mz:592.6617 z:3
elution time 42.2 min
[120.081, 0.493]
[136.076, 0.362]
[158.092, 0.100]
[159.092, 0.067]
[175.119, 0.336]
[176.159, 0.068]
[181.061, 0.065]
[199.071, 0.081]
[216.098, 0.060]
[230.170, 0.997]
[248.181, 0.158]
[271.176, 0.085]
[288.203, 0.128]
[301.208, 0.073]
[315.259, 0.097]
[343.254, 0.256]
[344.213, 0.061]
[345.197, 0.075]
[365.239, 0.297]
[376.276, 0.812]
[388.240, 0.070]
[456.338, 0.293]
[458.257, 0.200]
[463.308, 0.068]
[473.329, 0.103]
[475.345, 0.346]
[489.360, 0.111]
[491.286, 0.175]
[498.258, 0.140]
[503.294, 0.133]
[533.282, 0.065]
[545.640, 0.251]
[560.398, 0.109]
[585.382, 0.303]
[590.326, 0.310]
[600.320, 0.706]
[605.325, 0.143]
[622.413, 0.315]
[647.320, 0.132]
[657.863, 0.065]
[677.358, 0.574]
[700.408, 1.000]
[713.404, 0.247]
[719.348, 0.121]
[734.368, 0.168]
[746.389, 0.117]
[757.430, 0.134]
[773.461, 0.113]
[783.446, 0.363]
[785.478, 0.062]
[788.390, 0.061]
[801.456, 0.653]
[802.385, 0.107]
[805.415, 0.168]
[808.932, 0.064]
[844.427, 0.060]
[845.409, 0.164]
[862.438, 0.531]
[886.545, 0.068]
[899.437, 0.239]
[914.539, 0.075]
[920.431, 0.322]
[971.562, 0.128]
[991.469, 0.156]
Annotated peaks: 175.12 -> y1 | 288.20 -> y2 | 503.29 -> y4 | 590.33 -> y5 | 677.36 -> y6 | 805.42 -> y7 | 862.44 -> y8 | 343.25 -> b1 | 456.34 -> b2 | 585.38 -> b3 | 700.41 -> b4 | 801.46 -> b5 | 914.54 -> b6 | 971.56 -> b7 | 158.09 -> y1-NH3 | 271.18 -> y2-NH3 | 788.39 -> y7-NH3 | 844.43 -> y8-H2O | 845.41 -> y8-NH3 | 783.45 -> b5-H2O | 315.26 -> a1 | 773.46 -> a5 | 886.55 -> a6 | 216.10 -> int QS | 230.17 -> whole tag
Sequences that fit:
1. (tmt)-LLEDTLGQSSSQLR [secure]
Modifications: a TMT 6/10/11-plex tag on the N-terminus; Molecular formula: C72[13C]4H131N20[15N]O27; Calculated monoisotopic mass: 1774.9628 Da; Precursor error: +0.3 ppm; Cleavages seen: 12 of 13; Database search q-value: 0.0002; Precursor neutral mass: 1774.963 Da; Stretches of unproven order: S11-Q12
Probable second peptide in the scan: (tmt)-NNFEADAYFVK(tmt)/3 at m/z 592.65, with 376.28 -> y1 | 458.26 -> b2 | 475.35 -> y2 | 605.33 -> b3 | 622.41 -> y3 | 734.37 -> b4 | 785.48 -> y4 | 920.43 -> b6 | 991.47 -> b7

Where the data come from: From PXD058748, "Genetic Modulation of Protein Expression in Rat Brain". Material from Rattus norvegicus was analysed. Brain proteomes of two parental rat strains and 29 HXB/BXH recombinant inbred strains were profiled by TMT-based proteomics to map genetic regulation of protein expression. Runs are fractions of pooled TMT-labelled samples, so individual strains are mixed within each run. Sample conditions: material: whole brain. Digestion of the proteins employed trypsin. Data were collected with HCD fragmentation on Orbitrap Fusion.